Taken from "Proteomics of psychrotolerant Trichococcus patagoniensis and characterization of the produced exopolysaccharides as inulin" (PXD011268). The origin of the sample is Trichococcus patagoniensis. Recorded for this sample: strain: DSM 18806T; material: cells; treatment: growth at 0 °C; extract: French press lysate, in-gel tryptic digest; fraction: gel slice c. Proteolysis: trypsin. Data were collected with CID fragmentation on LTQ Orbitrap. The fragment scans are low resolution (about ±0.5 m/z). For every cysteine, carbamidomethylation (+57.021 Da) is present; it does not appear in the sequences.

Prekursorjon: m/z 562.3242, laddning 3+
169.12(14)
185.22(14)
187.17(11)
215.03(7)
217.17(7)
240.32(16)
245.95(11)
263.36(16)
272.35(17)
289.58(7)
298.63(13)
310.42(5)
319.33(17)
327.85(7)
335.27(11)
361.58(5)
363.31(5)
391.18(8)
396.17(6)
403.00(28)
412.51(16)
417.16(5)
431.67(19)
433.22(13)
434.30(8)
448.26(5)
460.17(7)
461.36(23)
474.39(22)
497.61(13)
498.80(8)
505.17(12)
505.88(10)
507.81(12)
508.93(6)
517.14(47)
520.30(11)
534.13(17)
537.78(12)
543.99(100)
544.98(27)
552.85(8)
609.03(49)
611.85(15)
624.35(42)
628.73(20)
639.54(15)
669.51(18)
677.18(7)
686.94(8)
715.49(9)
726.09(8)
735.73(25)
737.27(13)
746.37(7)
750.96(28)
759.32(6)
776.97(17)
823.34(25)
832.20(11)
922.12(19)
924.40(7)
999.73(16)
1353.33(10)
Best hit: ALAPALLLVPGM(+15.99)SLM(+15.99)R
ID confidence: high
Other contenders: none in contention
Matched intensity: 17% | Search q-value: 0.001 | Protein match: O-antigen/teichoic acid export membrane protein (C8U37_109143, A0A2T5IKN8) | Protein's organism: Trichococcus patagoniensis | Precursor neutral mass: 1683.951 Da | Order not shown by the fragments: A1-L2, P4-V9, M12-R16
Interpreted peaks: [(185.22, "b2"), (335.27, "b4-H2O or y5 2+"), (396.17, "a5"), (412.51, "y7 2+"), (417.16, "y3-H2O"), (431.67, "b9 2+"), (505.17, "y4-NH3"), (669.51, "y5"), (715.49, "y13 2+"), (726.09, "y6"), (750.96, "y14 2+"), (823.34, "y7")]